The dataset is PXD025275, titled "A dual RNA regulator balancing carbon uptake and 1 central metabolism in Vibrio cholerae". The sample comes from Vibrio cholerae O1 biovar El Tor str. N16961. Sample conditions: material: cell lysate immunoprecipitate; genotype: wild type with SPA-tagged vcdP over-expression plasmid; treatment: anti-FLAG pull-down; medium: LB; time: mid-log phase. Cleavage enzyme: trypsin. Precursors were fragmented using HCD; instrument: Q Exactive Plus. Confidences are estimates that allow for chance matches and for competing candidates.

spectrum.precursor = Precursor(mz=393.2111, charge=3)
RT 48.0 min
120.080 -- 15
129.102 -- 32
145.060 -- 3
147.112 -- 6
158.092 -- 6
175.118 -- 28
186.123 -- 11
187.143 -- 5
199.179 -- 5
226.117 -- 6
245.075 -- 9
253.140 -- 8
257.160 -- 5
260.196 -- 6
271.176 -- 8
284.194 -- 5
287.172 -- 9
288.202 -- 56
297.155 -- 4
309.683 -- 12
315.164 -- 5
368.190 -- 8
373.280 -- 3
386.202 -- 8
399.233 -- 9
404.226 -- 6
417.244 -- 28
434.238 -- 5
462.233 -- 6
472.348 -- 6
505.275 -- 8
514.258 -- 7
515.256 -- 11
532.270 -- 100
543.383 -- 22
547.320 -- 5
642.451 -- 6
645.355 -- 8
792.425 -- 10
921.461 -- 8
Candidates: {"AGKEFIDELR": 0.99}
Chemical formula: C52H84N14O17
Precursor error: -2.0 ppm
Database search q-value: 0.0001
Source protein: L-serine dehydratase (VC_1300, Q9KSF6)
Protein's organism: Vibrio cholerae
Measured neutral mass: 1176.611 Da
Order taken from the database: A1-K3
Peaks accounted for: 175.118: y1; 288.202: y2; 417.244: y3; 532.270: y4; 645.355: y5; 792.425: y6; 921.461: y7; 257.160: b3; 386.202: b4; 158.092: y1-NH3; 271.176: y2-NH3; 399.233: y3-H2O; 514.258: y4-H2O; 120.080: b3-H2O^2; 368.190: b4-H2O; 515.256: b5-H2O; 315.164: b6-NH3^2; 186.123: internal-GK; 245.075: internal-DE; 462.233: internal-GKEF